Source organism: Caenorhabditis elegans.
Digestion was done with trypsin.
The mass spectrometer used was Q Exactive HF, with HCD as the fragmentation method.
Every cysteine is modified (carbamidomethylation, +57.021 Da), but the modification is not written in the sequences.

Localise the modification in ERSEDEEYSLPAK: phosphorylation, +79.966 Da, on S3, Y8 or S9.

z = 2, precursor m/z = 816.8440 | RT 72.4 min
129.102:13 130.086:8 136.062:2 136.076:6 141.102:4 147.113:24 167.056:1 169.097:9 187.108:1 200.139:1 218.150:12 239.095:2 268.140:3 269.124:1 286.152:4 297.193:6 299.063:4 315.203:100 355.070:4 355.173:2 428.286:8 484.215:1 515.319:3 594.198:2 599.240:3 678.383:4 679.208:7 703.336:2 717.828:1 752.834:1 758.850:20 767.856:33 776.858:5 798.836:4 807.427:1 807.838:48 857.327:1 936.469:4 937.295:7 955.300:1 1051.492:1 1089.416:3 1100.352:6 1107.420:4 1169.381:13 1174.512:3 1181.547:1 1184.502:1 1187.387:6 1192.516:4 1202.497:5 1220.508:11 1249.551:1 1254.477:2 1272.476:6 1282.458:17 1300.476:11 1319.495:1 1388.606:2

The modification is assigned to S3: ERS[+79.9663]EDEEYSLPAK. The ion evidence from y6 at 678.383, y7 at 807.427 and y8 at 936.469 matches a modified S3 and not a modification on Y8. Supporting ion data: y5 at 515.319, y6 at 678.383 and y8 at 936.469. Fit: S3, not S9.

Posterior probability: 0.99
Assignments:
y1	147.113
y2	218.150
y3	315.203
y4	428.286
y5	515.319
y6	678.383
y7	807.427
y8	936.469
y9	1051.492
b2	286.152
b7	955.300
y1-H2O	129.102
y1-NH3	130.086
y2-H2O	200.139
y3-H2O	297.193
y11-H3PO4	1249.551
y12-H3PO4^2	703.336
b2-H2O	268.140
b2-NH3	269.124
b3-H3PO4	355.173
b4-H3PO4	484.215
b5-H3PO4	599.240
b5-H2O	679.208
b7-H3PO4	857.327
b7-H2O	937.295
b8-H2O	1100.352
b9-H3PO4	1107.420
b9-H2O	1187.387
b9-H2O^2	594.198
b10-H3PO4	1220.508
b10-H2O	1300.476
b12-H3PO4	1388.606
precursor-H3PO4^2	767.856
precursor-H2O^2	807.838
int. PA-CO	141.102
int. PA	169.097
Imm-Y	136.076